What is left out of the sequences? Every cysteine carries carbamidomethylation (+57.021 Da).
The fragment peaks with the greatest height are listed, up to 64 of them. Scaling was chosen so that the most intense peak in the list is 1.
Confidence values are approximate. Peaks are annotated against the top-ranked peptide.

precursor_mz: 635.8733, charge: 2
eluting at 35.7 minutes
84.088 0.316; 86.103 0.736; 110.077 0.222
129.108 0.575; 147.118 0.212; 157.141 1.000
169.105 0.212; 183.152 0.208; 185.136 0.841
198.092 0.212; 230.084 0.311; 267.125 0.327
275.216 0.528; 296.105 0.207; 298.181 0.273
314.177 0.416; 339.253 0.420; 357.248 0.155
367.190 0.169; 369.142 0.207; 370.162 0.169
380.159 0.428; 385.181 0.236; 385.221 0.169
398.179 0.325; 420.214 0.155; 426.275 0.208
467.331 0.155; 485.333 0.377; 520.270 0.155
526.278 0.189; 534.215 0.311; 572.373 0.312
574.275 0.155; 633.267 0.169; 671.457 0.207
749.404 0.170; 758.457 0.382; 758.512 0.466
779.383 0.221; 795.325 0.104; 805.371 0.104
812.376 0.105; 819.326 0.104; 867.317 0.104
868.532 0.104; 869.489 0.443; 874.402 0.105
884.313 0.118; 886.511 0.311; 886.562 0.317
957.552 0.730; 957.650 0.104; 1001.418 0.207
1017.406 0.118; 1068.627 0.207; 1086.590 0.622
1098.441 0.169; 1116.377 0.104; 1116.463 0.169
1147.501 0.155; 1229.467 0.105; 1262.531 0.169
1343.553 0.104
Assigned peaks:
mz,ion
147.118,y1
275.216,y2
485.333,y4
572.373,y5
671.457,y6
758.457,y7
886.511,y8
957.552,y9
1086.590,y10
185.136,b2
314.177,b3
385.221,b4
467.331,y4-18
868.532,y8-18
869.489,y8-17
1068.627,y10-18
367.190,b4-18
157.141,a2
298.181,internal-SPL
426.275,internal-SPLK
Top candidate: AIEAQSVSPLKK
Estimated confidence: near certain, 99%
Mods: none; Theoretical neutral mass: 1269.7293 Da; Bonds covered: 9 of 11; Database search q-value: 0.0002; Neutral mass: 1269.732 Da; Order not fixed by the main ion series: A1-I2, P9-L10

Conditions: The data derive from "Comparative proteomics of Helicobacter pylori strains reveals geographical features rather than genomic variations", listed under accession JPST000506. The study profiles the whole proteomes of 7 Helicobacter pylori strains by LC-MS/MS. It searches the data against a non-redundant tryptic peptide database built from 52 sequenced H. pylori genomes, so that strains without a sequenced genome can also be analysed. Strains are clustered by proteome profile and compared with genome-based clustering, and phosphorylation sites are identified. Recorded for this sample: organism: Helicobacter pylori. Proteins were digested with trypsin.